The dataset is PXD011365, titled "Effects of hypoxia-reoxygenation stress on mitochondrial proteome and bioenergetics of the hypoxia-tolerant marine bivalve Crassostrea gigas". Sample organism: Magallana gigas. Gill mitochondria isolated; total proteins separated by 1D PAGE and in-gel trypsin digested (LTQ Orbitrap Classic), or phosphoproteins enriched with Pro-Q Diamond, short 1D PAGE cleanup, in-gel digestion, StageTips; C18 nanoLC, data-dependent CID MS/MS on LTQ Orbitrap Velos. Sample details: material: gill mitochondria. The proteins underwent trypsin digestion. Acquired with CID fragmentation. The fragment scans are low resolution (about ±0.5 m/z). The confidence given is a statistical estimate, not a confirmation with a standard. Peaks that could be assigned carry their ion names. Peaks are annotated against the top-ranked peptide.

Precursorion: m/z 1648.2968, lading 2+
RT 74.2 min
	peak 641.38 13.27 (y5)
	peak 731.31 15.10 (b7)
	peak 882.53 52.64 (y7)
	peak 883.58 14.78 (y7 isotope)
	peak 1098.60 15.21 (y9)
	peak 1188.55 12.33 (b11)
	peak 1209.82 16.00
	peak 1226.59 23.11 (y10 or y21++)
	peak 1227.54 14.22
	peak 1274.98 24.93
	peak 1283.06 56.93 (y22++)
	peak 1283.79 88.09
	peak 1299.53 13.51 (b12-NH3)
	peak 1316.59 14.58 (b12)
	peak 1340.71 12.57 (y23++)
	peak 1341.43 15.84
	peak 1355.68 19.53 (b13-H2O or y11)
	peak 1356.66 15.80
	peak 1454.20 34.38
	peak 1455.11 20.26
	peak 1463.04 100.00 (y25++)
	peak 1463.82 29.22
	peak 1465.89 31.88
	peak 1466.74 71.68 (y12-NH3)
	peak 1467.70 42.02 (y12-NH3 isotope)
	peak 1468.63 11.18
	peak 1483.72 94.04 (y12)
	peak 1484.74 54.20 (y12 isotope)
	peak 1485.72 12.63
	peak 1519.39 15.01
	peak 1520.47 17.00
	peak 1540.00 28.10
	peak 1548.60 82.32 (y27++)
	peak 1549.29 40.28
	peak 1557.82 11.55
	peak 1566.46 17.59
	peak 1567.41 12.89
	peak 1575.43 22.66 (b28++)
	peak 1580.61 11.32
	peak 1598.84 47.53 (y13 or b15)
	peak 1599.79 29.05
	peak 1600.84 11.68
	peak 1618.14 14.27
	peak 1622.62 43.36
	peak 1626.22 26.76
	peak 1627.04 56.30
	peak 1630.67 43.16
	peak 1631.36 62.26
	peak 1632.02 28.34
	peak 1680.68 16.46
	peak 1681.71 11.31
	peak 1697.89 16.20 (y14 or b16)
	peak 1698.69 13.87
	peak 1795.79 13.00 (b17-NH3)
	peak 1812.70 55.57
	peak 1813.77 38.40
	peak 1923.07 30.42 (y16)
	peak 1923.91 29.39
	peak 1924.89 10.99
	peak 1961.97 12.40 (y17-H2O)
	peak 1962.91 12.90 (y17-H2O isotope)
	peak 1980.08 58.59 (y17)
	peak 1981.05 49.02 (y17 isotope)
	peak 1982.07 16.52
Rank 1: TVGNPFDLTNEQGPQVDQEQTDKIMSYIK
Chance of being right: 0.99
Modified residues: none
Molecular formula: C142H223N37O51S
Theoretical neutral mass: 3294.5714 Da
Mass error: +2.3 ppm
Intensity explained: 50%
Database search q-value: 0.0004
Precursor neutral mass: 3294.579 Da
Residues the ladder does not order: T1-V2, G3-N4, P5-F6, L8-E11, P14-D17, Q18-Q20, T21-D22, K23-I24, M25-I28